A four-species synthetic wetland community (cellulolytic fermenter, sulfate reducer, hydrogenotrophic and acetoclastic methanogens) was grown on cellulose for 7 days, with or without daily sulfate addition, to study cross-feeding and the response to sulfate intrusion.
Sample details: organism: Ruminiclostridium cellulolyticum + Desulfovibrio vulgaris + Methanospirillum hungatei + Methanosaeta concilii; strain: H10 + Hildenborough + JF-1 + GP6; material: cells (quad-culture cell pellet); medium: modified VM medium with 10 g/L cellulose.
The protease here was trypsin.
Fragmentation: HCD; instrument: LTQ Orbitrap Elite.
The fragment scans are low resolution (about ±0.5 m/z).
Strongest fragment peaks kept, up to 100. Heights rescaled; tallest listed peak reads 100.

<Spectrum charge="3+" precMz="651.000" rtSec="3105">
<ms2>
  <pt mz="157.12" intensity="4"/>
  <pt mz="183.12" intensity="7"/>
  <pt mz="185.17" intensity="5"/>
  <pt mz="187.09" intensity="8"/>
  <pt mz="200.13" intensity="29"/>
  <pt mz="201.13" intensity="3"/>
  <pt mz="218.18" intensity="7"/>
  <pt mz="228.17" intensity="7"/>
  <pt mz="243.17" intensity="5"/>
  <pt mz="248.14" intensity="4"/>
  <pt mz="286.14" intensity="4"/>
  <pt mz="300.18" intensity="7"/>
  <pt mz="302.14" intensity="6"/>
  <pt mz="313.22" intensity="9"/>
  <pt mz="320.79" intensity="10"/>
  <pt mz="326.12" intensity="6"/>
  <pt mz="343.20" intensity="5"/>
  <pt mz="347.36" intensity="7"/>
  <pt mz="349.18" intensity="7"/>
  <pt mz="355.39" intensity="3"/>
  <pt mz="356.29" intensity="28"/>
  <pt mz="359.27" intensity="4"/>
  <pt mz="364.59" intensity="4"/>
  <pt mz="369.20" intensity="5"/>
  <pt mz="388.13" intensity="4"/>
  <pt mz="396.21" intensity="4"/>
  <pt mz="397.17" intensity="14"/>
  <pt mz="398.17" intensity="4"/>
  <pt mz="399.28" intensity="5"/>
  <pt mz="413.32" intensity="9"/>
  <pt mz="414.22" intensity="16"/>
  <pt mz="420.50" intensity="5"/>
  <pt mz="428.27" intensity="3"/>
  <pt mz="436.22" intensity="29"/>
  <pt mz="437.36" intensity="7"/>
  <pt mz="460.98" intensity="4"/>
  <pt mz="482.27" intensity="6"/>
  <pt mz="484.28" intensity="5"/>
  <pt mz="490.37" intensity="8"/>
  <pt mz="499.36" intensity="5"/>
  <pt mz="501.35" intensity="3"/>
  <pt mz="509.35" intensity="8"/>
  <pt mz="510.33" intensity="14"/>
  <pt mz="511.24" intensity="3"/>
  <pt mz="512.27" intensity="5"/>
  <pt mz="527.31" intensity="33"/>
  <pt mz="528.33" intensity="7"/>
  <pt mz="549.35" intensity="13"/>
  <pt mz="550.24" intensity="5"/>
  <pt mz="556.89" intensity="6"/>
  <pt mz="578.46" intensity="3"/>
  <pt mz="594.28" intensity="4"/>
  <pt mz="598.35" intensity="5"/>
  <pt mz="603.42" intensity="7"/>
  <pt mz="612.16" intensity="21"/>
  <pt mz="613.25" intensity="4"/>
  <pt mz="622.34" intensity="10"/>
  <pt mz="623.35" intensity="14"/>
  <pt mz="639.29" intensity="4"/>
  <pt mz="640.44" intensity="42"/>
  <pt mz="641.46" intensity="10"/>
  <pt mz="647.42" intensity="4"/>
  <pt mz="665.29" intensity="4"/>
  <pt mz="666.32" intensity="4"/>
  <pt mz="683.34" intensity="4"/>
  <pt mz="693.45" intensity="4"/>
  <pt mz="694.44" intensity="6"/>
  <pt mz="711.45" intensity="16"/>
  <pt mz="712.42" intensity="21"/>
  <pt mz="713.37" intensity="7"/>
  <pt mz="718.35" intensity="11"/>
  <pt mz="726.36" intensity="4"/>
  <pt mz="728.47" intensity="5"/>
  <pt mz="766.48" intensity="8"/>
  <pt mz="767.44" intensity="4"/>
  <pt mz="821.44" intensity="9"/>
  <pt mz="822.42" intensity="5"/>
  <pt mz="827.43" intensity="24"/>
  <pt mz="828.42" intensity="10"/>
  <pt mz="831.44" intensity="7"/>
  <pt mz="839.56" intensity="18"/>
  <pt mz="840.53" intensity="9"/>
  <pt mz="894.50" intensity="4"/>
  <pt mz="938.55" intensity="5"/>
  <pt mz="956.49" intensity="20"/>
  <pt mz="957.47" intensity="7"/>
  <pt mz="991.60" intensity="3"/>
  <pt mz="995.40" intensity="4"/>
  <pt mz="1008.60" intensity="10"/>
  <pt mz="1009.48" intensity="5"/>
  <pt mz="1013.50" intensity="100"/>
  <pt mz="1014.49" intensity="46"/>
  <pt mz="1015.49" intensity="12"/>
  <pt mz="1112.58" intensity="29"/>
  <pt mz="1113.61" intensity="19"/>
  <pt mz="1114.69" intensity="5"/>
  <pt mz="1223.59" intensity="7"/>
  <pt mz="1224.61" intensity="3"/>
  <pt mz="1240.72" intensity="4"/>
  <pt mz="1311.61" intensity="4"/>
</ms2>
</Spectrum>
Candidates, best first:
* QVDAILAQVGEDYISMAK, probability 0.99
Backbone bonds with an ion: 15 of 17
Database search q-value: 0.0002
Source protein: DivIVA family protein (Ccel_3443, B8I1U6)
Position in protein: 25-42
Taxon: Ruminiclostridium cellulolyticum
Residues whose order the peaks leave open: Q1-V2, A17-K18
Identified fragments: y9 = 1013.50 | y9 isotope = 1014.49 | b6 = 640.44 | b5 = 527.31 | y10 = 1112.58 | y4 = 436.22 | a2 or y2-18 = 200.13 | b7^2 = 356.29 | y7 = 827.43 | y6 = 712.42 | y8 = 956.49 | y10 isotope = 1113.61 | b8 = 839.56 | b7 = 711.45 | b4 = 414.22 | b6-17 = 623.35 | b4-17 = 397.17 | b5-17 = 510.33 | y5 = 549.35 | b6^2 = 320.79 | y7 isotope = 828.42 | b6-18 = 622.34 | b6 isotope = 641.46 | b8-18 = 821.44 | b8 isotope = 840.53 | b5-18 = 509.35 | y6 isotope = 713.37 | y8 isotope = 957.47 | b5 isotope = 528.33 | b2 = 228.17 | y2 = 218.18 | y4 isotope = 437.36 | y3 = 349.18 | y10^2 = 556.89 | b8-18 isotope = 822.42 | y5 isotope = 550.24 | b3 = 343.20 | b9 = 938.55 | y11 = 1240.72 | b4-18 = 396.21 | b4-17 isotope = 398.17 | y12 = 1311.61 | b5-17 isotope = 511.24